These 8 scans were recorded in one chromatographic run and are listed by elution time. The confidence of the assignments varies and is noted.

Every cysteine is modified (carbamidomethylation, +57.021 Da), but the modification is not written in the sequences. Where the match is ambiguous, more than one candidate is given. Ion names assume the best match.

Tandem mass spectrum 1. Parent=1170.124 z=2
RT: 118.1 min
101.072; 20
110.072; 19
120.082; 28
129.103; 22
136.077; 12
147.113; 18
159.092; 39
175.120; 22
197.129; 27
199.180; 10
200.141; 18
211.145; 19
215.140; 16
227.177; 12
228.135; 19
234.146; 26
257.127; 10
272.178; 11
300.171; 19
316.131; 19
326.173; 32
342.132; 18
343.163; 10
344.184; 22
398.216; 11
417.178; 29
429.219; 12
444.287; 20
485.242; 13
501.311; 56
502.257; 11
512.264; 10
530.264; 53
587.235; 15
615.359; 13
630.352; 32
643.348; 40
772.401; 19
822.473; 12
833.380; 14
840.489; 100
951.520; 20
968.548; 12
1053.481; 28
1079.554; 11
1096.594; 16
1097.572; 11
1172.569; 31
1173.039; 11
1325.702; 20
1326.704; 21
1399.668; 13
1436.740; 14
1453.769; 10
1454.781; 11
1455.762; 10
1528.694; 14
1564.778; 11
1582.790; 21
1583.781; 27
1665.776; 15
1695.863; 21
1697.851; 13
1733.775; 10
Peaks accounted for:
m/z 147.113: y1
m/z 234.146: y2
m/z 444.287: y4
m/z 501.311: y5
m/z 630.352: y6
m/z 840.489: y8
m/z 968.548: y9
m/z 1096.594: y10
m/z 1325.702: y12
m/z 1453.769: y13
m/z 1582.790: y14
m/z 215.140: b2
m/z 344.184: b3
m/z 530.264: b4
m/z 643.348: b5
m/z 129.103: y1-H2O
m/z 822.473: y8-H2O
m/z 951.520: y9-NH3
m/z 1436.740: y13-NH3
m/z 1564.778: y14-H2O
m/z 197.129: b2-H2O
m/z 326.173: b3-H2O
m/z 1097.572: b9-NH3
m/z 199.180: internal II-CO
m/z 211.145: internal PI
m/z 227.177: internal II
m/z 257.127: internal QQ
m/z 272.178: internal WI-CO
m/z 300.171: internal WI
m/z 316.131: internal EW
m/z 417.178: internal TEW
m/z 101.072: imm Q
m/z 159.092: imm W
m/z 1326.704: y12 M+1
m/z 1454.781: y13 M+1
m/z 1583.781: y14 M+1
Assignment: ITEWIIEQTQQQPIEGPLSK at M+1
Confidence in the match: confident
Intensity explained: 66%
Bond coverage: 15 of 19
From protein: Protein disulfide isomerase (CAALFM_C504340WA, A0A1D8PNX4)
Neutral mass: 2338.233 Da (M+1 peak)
Order not shown by the fragments: I1-T2, T9-Q10, P13-I14, P17-L18

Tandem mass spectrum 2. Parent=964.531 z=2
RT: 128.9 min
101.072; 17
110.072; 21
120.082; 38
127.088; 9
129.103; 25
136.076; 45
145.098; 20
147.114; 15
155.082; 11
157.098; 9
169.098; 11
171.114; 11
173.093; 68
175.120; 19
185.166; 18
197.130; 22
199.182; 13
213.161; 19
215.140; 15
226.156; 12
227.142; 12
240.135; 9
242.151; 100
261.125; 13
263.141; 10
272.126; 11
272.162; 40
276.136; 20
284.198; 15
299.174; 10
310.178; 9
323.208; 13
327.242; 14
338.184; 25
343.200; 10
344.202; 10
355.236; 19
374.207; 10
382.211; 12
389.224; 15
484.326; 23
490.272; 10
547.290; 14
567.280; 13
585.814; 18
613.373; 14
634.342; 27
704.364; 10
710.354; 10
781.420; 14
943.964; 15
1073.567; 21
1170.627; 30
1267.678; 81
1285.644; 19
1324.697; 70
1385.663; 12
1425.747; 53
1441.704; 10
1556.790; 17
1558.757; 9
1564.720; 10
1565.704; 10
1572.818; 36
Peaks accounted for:
m/z 484.326: y4
m/z 613.373: y5
m/z 1073.567: y9
m/z 1170.627: y10
m/z 585.814: y10++
m/z 1267.678: y11
m/z 634.342: y11++
m/z 1324.697: y12
m/z 1425.747: y13
m/z 1572.818: y14
m/z 242.151: b3
m/z 355.236: b4
m/z 101.072: a2
m/z 327.242: a4
m/z 127.088: internal GP-CO
m/z 155.082: internal GP
m/z 169.098: internal PA
m/z 120.082: imm F
m/z 136.076: imm Y
Assignment: GALIFTGPPPAYEEPIRV at M+1
Confidence in the match: confident
Intensity explained: 47%
Bond coverage: 9 of 17
From protein: Phm7p (PHM7, A0A1D8PI19)
Neutral mass: 1927.047 Da (M+1 peak)
Order not shown by the fragments: G1-L3, P10-E13, P15-V18

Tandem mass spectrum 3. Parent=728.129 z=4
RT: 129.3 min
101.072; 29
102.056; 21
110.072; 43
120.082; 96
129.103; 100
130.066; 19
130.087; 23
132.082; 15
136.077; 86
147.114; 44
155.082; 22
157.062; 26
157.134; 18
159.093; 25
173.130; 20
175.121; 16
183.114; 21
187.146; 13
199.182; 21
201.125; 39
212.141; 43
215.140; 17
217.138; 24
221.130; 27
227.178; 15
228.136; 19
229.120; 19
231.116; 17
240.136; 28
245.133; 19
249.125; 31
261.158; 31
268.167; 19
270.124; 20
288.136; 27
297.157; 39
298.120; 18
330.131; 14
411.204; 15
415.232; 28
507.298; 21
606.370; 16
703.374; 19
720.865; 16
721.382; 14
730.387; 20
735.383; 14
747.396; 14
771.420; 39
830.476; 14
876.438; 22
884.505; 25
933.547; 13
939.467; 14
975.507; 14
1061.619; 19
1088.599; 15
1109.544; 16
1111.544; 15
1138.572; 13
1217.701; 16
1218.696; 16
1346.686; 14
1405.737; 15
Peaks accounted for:
m/z 147.114: y1
m/z 747.396: y6
m/z 876.438: y7
m/z 975.507: y8
m/z 1138.572: y9
m/z 1405.737: y12
m/z 703.374: y12++
m/z 735.383: y19+++
m/z 721.382: b18+++
m/z 129.103: y1-H2O
m/z 130.087: y1-NH3
m/z 130.066: y2-NH3++
m/z 298.120: b2-H2O
m/z 411.204: b3-H2O
m/z 102.056: a1
m/z 288.136: a2
m/z 268.167: internal PGI
m/z 110.072: imm H
m/z 120.082: imm F
m/z 136.077: imm Y
m/z 159.093: imm W
Assignment: EWLYLHGFIDTKPGIYVEDLDKEK at M+1
Confidence in the match: probable
Intensity explained: 42%
Bond coverage: 7 of 23
From protein: Meiotic sister chromatid recombination protein 1 (CAALFM_CR09140CA, A0A1D8PTW2)
Neutral mass: 2908.487 Da (M+1 peak)
Order not shown by the fragments: E1-L5, H6-K12, P13-I15, D19-E23

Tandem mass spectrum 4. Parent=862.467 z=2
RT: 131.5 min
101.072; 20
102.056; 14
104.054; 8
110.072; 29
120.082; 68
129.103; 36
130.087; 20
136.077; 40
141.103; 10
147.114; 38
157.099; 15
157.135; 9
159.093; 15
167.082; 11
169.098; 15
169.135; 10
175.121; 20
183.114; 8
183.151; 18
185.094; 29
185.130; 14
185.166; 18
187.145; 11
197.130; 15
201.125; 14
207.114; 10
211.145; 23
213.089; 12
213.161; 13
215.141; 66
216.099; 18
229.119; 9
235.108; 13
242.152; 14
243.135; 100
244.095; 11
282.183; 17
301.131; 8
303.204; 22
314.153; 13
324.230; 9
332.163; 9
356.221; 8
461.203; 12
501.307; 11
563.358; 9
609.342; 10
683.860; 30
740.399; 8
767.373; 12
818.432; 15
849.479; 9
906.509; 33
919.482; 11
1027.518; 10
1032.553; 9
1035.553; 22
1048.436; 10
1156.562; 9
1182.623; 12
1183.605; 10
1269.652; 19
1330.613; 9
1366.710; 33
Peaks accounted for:
m/z 147.114: y1
m/z 303.204: y3
m/z 563.358: y5
m/z 849.479: y8
m/z 906.509: y9
m/z 1035.553: y10
m/z 1182.623: y11
m/z 1269.652: y12
m/z 1366.710: y13
m/z 683.860: y13++
m/z 740.399: y14++
m/z 243.135: b2
m/z 356.221: b3
m/z 129.103: y1-H2O
m/z 130.087: y1-NH3
m/z 215.141: a2
m/z 157.099: internal GV
m/z 167.082: internal PS-H2O
m/z 183.151: internal LP-CO
m/z 185.094: internal PS
m/z 207.114: internal SF-CO
m/z 211.145: internal LP
m/z 216.099: internal GGT
m/z 235.108: internal SF
m/z 244.095: internal EGG
m/z 314.153: internal PSF-H2O
m/z 332.163: internal PSF
m/z 461.203: internal PSFE
m/z 101.072: imm Q
m/z 102.056: imm E
m/z 120.082: imm F
Assignment: LELPSFEGGTQFIGVK at M+2
Confidence in the match: confident
Intensity explained: 63%
Bond coverage: 10 of 15
From protein: Iron-sulfur cluster assembly factor IBA57 homolog, mitochondrial (CAF17, Q5AEF0)
Neutral mass: 1722.919 Da (M+2 peak)
Order not shown by the fragments: L1-E2, G9-Q11, F12-I13, G14-V15

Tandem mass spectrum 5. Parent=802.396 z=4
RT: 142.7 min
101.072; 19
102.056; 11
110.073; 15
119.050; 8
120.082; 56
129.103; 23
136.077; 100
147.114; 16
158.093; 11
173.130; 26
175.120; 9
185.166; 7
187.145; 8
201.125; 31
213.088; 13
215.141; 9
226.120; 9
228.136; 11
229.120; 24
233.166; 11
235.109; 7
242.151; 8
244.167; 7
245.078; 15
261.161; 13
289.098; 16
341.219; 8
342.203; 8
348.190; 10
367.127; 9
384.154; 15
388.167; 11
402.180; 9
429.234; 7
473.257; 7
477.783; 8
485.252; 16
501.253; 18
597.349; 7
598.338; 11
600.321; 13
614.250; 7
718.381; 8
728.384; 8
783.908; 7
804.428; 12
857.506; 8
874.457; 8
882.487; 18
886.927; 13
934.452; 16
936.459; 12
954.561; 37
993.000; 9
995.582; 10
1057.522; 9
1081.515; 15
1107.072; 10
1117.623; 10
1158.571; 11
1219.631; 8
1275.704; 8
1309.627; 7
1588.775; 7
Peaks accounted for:
m/z 147.114: y1
m/z 261.161: y2
m/z 348.190: y3
m/z 485.252: y4
m/z 598.338: y5
m/z 882.487: y8
m/z 995.582: y9
m/z 1158.571: y21++
m/z 388.167: b4
m/z 501.253: b5
m/z 600.321: b6
m/z 728.384: b7
m/z 129.103: y1-H2O
m/z 993.000: y18-H2O++
m/z 473.257: a5
m/z 242.151: internal GAL
m/z 289.098: internal CGA
m/z 341.219: internal LVQ
m/z 101.072: imm Q
m/z 102.056: imm E
m/z 110.073: imm H
m/z 120.082: imm F
m/z 136.077: imm Y
Assignment: VCGALVQYPDTN(+0.98)GEITDFTEIGNILHSNK
Confidence in the match: likely
Alternatives: VCGALVQYPDTNGEITDFTEIGNILHSNK at M+1 (unlikely)
From protein: Glycine cleavage system P protein (GCV2, A0A1D8PE97)
Neutral mass: 3205.555 Da

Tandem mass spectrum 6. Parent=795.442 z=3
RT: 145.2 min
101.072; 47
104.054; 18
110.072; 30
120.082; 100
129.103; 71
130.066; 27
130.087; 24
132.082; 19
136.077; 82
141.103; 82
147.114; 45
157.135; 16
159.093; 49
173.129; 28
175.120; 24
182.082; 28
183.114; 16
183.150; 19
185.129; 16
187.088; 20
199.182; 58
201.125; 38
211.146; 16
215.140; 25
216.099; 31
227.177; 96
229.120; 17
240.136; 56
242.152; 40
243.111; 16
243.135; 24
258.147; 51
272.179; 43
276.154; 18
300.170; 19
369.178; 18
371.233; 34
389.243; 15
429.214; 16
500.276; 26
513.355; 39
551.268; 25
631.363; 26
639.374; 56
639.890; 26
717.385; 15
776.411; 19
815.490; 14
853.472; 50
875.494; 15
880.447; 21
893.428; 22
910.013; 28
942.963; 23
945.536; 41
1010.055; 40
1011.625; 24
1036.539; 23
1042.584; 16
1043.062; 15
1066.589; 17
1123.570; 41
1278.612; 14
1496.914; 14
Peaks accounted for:
m/z 147.114: y1
m/z 276.154: y2
m/z 389.243: y3
m/z 1011.625: y9
m/z 1496.914: y13
m/z 1042.584: y18++
m/z 300.170: b2
m/z 129.103: y1-H2O
m/z 130.087: y1-NH3
m/z 258.147: y2-H2O
m/z 130.066: y2-NH3++
m/z 371.233: y3-H2O
m/z 272.179: a2
m/z 101.072: imm Q
m/z 120.082: imm F
m/z 159.093: imm W
Assignment: LWTDENQPIFKPDIAIILEK at M+1
Confidence in the match: probable
Intensity explained: 29%
Bond coverage: 6 of 19
From protein: Uncharacterized protein (CAALFM_C501710CA, A0A1D8PN78)
Neutral mass: 2383.304 Da (M+1 peak)
Order not shown by the fragments: L1-W2, T3-Q7, P8-K11, P12-I17

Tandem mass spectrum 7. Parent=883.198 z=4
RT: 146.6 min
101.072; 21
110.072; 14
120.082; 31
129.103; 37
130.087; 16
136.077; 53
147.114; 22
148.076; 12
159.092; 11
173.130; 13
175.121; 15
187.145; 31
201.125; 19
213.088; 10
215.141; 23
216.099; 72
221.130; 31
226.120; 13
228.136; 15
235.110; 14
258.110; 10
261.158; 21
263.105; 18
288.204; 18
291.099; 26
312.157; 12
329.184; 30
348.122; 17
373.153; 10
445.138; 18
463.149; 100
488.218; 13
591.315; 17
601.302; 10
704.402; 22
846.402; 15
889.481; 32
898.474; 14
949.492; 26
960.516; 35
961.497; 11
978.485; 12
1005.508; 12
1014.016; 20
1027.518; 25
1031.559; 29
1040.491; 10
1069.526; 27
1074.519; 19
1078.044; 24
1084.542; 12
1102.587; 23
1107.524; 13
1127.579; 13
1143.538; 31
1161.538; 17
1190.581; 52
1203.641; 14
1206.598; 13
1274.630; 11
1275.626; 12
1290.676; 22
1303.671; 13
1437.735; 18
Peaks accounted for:
m/z 147.114: y1
m/z 261.158: y2
m/z 591.315: y6
m/z 704.402: y7
m/z 1084.542: y10
m/z 949.492: y17++
m/z 1014.016: y18++
m/z 1078.044: y19++
m/z 1127.579: y20++
m/z 601.302: b5
m/z 846.402: b8
m/z 1074.519: b10
m/z 1274.630: b12
m/z 129.103: y1-H2O
m/z 130.087: y1-NH3
m/z 1005.508: y18-NH3++
m/z 1069.526: y19-NH3++
m/z 1143.538: b11-H2O
m/z 488.218: internal PDFQ
m/z 101.072: imm Q
m/z 110.072: imm H
m/z 120.082: imm F
m/z 1275.626: b12 M+1
Assignment: IPDFQSGTLDSLVQESEELNKIDHQLGSSVNK at M+2
Confidence in the match: probable
Intensity explained: 32%
Bond coverage: 12 of 31
From protein: V-type proton ATPase subunit C (VMA5, Q5A2U9)
Neutral mass: 3528.763 Da (M+2 peak)
Order not shown by the fragments: I1-Q5, S6-T8, L9-D10, S11-L12, S16-I22, D23-Q25, G27-V30

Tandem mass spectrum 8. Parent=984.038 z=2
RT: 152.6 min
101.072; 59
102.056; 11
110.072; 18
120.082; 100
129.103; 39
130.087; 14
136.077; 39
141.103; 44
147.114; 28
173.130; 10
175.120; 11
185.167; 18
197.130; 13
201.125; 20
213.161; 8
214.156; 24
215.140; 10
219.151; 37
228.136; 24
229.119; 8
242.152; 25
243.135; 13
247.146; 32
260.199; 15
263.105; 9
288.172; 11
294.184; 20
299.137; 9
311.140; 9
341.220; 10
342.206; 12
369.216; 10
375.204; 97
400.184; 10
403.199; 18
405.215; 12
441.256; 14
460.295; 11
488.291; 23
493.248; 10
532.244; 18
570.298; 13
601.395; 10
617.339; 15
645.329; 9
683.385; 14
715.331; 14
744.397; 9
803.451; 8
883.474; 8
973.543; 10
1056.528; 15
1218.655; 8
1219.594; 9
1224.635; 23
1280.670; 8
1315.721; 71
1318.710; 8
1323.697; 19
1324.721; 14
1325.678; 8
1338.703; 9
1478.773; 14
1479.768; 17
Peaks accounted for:
m/z 147.114: y1
m/z 260.199: y2
m/z 601.395: y5
m/z 803.451: y7
m/z 1218.655: y11
m/z 1315.721: y12
m/z 247.146: b2
m/z 375.204: b3
m/z 488.291: b4
m/z 1478.773: b13
m/z 129.103: y1-H2O
m/z 130.087: y1-NH3
m/z 219.151: a2
m/z 460.295: a4
m/z 299.137: internal PSN
m/z 341.220: internal VQL
m/z 342.206: internal DLI
m/z 400.184: internal PSNT
m/z 405.215: internal QLY
m/z 101.072: imm Q
m/z 120.082: imm F
m/z 136.077: imm Y
m/z 1479.768: b13 M+1
Assignment: FVQLYPSNTLSDLIDIK at M+1
Confidence in the match: confident
Intensity explained: 54%
Bond coverage: 10 of 16
From protein: Uncharacterized protein (SAP190, A0A1D8PR81)
Neutral mass: 1966.061 Da (M+1 peak)
Order not shown by the fragments: F1-V2, S7-L10, S11-D12, I14-D15

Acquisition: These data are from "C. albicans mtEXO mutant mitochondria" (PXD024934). Source species: Candida albicans. Experimental condition: material: isolated mitochondria; extract: FASP trypsin digest. Protease for the digest: trypsin. Instrument used: LTQ Orbitrap Elite. Fragmentation used: HCD.